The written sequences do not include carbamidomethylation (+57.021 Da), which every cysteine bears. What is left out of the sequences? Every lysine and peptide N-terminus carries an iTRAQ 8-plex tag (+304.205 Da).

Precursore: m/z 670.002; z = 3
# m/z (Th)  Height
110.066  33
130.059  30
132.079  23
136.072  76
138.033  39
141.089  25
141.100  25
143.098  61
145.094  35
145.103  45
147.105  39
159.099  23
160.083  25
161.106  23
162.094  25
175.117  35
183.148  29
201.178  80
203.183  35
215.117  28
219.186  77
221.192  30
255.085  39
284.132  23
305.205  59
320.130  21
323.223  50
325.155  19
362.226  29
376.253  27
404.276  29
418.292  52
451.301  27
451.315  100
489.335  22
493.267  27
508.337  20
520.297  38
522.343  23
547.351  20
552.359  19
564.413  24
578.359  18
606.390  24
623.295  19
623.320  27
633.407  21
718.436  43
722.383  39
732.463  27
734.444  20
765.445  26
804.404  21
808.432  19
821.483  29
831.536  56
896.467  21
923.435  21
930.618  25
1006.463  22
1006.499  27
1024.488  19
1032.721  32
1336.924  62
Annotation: 175.117 y1; 493.267 b2; 578.359 a3; 623.320 y5; 722.383 y6; 808.432 b5; 923.435 b6; 1006.499 b7-H2O; 1024.488 b7
Sequence: GMISDDTYVVFETAR [0.90]
Chemical formula: C81[13C]7H138N21[15N]O29S
Monoisotopic mass: 2006.9926 Da
Intensity explained: 11%
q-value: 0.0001
Observed mass: 2006.984 Da
Residues the ladder does not order: G1-M2, I3-D5, Y8-V9, F11-A14

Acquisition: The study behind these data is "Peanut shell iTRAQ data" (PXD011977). The sample analysed here came from Arachis hypogaea. Sample conditions: run type: fraction series; material: shell; extract: high-pH reversed-phase peptide fraction; itraq channels: mixed treatment conditions. Proteolysis: trypsin. Data were collected on TripleTOF 5600.